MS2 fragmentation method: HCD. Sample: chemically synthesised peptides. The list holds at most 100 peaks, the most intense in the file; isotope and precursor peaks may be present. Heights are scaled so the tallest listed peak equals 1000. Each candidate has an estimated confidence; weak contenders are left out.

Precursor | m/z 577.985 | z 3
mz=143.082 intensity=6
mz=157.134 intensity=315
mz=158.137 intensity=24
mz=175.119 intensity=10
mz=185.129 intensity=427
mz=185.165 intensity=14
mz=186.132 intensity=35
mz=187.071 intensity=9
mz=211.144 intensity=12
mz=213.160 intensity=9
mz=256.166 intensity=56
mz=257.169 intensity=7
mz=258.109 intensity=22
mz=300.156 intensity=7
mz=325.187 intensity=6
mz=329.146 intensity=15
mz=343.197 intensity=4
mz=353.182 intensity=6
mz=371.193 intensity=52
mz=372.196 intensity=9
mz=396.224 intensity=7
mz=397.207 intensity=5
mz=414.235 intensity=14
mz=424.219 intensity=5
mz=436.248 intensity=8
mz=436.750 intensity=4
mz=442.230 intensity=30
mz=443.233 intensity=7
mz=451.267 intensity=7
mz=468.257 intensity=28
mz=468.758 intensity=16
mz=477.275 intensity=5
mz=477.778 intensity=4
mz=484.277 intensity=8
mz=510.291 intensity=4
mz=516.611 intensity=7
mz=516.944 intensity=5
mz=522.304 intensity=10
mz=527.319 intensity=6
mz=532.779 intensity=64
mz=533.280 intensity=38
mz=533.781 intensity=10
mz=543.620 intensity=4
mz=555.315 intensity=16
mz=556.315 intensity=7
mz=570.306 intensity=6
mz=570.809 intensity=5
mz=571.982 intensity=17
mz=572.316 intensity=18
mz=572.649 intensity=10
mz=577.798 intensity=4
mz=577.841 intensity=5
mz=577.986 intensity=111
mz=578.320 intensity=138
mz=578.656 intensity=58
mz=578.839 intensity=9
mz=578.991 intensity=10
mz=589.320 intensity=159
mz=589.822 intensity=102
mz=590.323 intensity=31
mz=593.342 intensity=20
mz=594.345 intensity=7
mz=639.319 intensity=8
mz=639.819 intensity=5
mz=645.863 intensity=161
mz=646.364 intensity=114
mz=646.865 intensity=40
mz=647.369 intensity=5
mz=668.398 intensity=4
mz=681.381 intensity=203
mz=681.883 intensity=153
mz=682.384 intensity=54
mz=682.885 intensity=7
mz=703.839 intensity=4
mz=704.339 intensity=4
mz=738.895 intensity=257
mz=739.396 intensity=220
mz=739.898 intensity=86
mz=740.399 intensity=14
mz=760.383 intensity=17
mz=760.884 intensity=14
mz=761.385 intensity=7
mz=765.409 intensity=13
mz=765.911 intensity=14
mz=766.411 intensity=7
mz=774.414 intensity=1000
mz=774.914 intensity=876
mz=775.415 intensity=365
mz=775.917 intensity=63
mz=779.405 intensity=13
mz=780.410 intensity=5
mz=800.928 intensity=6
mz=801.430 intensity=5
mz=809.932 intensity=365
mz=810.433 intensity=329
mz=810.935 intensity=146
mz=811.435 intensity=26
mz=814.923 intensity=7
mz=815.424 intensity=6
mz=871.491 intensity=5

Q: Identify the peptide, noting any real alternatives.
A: LAADALLERGEAAYLR
Posterior probability: 99%

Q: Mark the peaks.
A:
m/z 143.082: int. AA
m/z 157.134: a2
m/z 158.137: a2+i
m/z 175.119: y1
m/z 185.129: b2
m/z 186.132: b2+i
m/z 187.071: int. AD
m/z 256.166: b3
m/z 257.169: b3+i
m/z 258.109: int. AAD
m/z 300.156: int. DAL
m/z 329.146: int. AADA
m/z 343.197: a4
m/z 353.182: b4-18
m/z 371.193: b4
m/z 372.196: b4+i
m/z 414.235: a5
m/z 424.219: b5-18
m/z 442.230: b5
m/z 443.233: b5+i
m/z 451.267: y3
m/z 468.257: y8^2
m/z 468.758: y8^2+i
m/z 477.275: b9^2
m/z 477.778: b9^2+i
m/z 516.611: y14^3
m/z 516.944: y14^3+i
m/z 522.304: y4
m/z 527.319: a6
m/z 532.779: y9^2
m/z 533.280: y9^2+i
m/z 533.781: y9^2+2i
m/z 555.315: b6
m/z 556.315: b6+i
m/z 570.306: b11^2
m/z 570.809: b11^2+i
m/z 571.982: precursor-18^3
m/z 572.316: precursor-18^3+i
m/z 572.649: precursor-18^3+2i
m/z 577.986: precursor^3
m/z 578.320: precursor^3+i
m/z 578.656: precursor^3+2i
m/z 578.991: precursor^3+3i
m/z 589.320: y10^2
m/z 589.822: y10^2+i
m/z 590.323: y10^2+2i
m/z 593.342: y5
m/z 594.345: y5+i
m/z 645.863: y11^2
m/z 646.364: y11^2+i
m/z 646.865: y11^2+2i
m/z 647.369: y11^2+3i
m/z 668.398: b7
m/z 681.381: y12^2
m/z 681.883: y12^2+i
m/z 682.384: y12^2+2i
m/z 682.885: y12^2+3i
m/z 738.895: y13^2
m/z 739.396: y13^2+i
m/z 739.898: y13^2+2i
m/z 740.399: y13^2+3i
m/z 765.409: y14-18^2
m/z 765.911: y14-18^2+i
m/z 766.411: y14-18^2+2i
m/z 774.414: y14^2
m/z 774.914: y14^2+i
m/z 775.415: y14^2+2i
m/z 775.917: y14^2+3i
m/z 779.405: y7
m/z 780.410: y7+i
m/z 800.928: y15-18^2
m/z 801.430: y15-18^2+i
m/z 809.932: y15^2
m/z 810.433: y15^2+i
m/z 810.935: y15^2+2i
m/z 811.435: y15^2+3i